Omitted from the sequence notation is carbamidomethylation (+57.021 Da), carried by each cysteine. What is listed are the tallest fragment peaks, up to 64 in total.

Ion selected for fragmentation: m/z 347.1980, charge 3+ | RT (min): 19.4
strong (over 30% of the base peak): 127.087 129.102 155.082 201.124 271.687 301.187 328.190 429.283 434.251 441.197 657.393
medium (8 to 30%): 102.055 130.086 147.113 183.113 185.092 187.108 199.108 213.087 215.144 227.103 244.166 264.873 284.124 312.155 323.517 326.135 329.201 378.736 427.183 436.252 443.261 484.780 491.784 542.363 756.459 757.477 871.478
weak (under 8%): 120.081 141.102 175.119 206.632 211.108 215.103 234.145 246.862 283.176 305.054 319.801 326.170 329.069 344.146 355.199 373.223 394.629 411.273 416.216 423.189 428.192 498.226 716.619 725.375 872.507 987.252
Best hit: GPEVDIKGPK
Assignment confidence: low, 45%
Could also be: GPEVDLKGPK [low, 45%]
The I/L forms fit the peaks equally well.
Neutral mass: 1038.572 Da
Peak labels (best match): 102.055 immonium E; 127.087 a2; 129.102 y1-H2O; 130.086 y1-NH3; 147.113 y1; 155.082 b2; 187.108 internal VD-CO; 199.108 internal PE-CO; 206.632 y4-NH3^2+; 215.103 internal VD; 215.144 y4^2+; 227.103 internal PE; 244.166 y2; 271.687 y5^2+; 283.176 y3-H2O; 284.124 b3; 301.187 y3; 326.135 internal EVD-H2O; 326.170 internal PEV; 328.190 y9^3+; 329.201 y6^2+; 344.146 internal EVD; 378.736 y7^2+; 411.273 y4-H2O; 429.283 y4; 434.251 y8-H2O^2+; 441.197 internal PEVD; 443.261 y8^2+; 491.784 y9^2+; 498.226 b5; 542.363 y5; 657.393 y6; 756.459 y7

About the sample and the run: The sample material stems from Homo sapiens. Proteins were subjected to digestion with trypsin. The method of fragmentation was HCD.